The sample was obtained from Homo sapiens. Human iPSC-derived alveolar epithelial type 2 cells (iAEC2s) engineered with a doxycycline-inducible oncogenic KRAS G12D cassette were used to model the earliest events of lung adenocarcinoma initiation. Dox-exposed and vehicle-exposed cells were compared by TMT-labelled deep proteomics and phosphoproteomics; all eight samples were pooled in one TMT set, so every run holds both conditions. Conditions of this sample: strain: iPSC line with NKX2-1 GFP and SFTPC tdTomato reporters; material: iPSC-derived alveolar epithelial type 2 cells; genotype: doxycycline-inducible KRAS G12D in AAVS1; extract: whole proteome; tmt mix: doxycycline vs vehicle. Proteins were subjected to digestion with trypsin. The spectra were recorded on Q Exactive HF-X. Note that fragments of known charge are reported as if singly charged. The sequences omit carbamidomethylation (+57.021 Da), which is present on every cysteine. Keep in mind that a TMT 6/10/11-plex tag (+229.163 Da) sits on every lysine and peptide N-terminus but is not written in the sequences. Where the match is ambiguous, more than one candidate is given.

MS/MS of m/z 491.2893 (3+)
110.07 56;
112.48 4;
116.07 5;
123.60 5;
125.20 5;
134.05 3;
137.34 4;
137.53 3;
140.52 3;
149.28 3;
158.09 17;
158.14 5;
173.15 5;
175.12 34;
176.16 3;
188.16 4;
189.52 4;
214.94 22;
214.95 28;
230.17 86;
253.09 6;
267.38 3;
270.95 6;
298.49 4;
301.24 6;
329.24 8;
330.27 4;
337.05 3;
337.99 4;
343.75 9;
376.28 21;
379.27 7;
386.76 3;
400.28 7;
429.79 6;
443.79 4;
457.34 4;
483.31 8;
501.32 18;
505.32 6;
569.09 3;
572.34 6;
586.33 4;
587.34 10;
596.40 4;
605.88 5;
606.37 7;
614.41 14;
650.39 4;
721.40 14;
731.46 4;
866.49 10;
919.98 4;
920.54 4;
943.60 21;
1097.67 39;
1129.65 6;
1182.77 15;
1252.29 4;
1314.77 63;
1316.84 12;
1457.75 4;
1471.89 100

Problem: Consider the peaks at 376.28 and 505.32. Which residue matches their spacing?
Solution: Gap of 129.04 observed, consistent with residue mass 129.04 for glutamate (E).

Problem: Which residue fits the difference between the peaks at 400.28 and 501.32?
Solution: It works out to 101.04, which fits threonine (T) (residue mass 101.05).

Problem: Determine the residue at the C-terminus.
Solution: Lysine, K.

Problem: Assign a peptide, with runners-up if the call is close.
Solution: AVTIHDTEK
Match probability: 0.99
Other possibilities: none in contention

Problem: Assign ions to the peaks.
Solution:
110.07 → immonium H
230.17 → whole tag
376.28 → y1
400.28 → b2
483.31 → b3-H2O
501.32 → b3
505.32 → y2
586.33 → y8++
596.40 → b4-H2O
606.37 → y3
614.41 → b4
721.40 → y4
866.49 → b6

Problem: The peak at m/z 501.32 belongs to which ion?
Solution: m/z 501.32: b3, the first 3 residues (AVT), charge 1+.

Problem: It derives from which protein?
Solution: Ubiquitin-like modifier-activating enzyme 6 (UBA6, A0AVT1), residues 87 to 95.

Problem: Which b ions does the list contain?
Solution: b2, b3, b4 and b6.